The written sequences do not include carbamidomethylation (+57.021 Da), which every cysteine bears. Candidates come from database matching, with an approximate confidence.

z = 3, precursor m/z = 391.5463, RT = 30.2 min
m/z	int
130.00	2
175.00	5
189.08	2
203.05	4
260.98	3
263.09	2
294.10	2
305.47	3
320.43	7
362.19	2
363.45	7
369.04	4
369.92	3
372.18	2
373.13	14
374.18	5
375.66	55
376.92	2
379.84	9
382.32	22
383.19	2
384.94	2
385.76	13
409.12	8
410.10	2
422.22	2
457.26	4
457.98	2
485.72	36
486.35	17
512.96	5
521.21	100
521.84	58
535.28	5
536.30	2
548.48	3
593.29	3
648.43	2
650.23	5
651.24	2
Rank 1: MAGHQLLQFK
Estimated probability: 0.99
Modified residues: none
Calculated mass: 1171.6172 Da
Precursor mass error: -0.1 ppm
Bond coverage: 7 of 9
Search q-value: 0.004
Measured neutral mass: 1171.617 Da
Residues the ladder does not order: H4-Q5, F9-K10
Peak assignments:
mz,ion
175.00,a2
203.05,b2
294.10,y2
379.84,y6-H2O(2+)
385.76,parent-H2O(3+)
422.22,y3
457.26,y7(2+)
485.72,y8(2+)
521.21,y9(2+)
535.28,y4
536.30,y4 isotope
648.43,y5

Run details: The sample: run type: standard; material: synthetic tryptic peptide pool. Note that the data were acquired on Orbitrap Fusion ETD with CID fragmentation. The fragment scans are low resolution (about ±0.5 m/z). Material: synthetic peptides.